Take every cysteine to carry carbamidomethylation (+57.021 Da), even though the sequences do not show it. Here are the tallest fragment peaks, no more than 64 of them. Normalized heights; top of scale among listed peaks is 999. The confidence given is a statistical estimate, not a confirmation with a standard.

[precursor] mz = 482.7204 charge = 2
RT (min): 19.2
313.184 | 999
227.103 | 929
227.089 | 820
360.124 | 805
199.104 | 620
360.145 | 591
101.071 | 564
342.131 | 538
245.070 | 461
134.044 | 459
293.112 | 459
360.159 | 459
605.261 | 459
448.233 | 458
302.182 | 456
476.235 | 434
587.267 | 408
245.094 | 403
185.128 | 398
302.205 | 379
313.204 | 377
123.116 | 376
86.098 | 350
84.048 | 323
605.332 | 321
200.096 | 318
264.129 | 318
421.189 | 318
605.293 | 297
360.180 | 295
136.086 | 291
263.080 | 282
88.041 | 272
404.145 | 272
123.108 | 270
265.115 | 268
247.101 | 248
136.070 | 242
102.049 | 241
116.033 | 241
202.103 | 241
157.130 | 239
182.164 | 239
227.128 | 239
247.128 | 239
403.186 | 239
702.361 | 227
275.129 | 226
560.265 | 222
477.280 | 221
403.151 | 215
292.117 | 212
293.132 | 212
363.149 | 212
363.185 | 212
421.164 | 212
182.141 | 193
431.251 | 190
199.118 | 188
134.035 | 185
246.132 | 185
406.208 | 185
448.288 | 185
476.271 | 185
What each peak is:
ion	m/z
y1+ +D	134.044
y2+ +E	263.080
y3+ +P	360.145
b2+ +LA	185.128
b3+ +Q	313.184
b4+ +Y	476.235
b5+ +E	605.293
b6+ +P	702.361
y1-H2O+	116.033
y2-H2O+	245.070
y3-H2O+	342.131
b5-H2O+	587.267
a2+	157.130
internal QYE	421.164
L/I immonium	86.098
D immonium	88.041
Q immonium	101.071
Call: LAQYEPED [confident, 99%]
Mods: none | Calculated mass: 963.4185 Da | Precursor mass error: +8.0 ppm | Bonds covered: 6 of 7

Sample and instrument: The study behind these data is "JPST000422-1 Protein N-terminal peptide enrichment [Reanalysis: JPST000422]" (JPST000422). Conditions of this sample: run type: fraction series; organism: Homo sapiens; strain: HEK293T; material: cells; extract: TrypN digest, SCX salt gradient fractionation; fraction: SCX fraction 5. Cleaved with trypsin. Mass spectrometer: Orbitrap Fusion Lumos.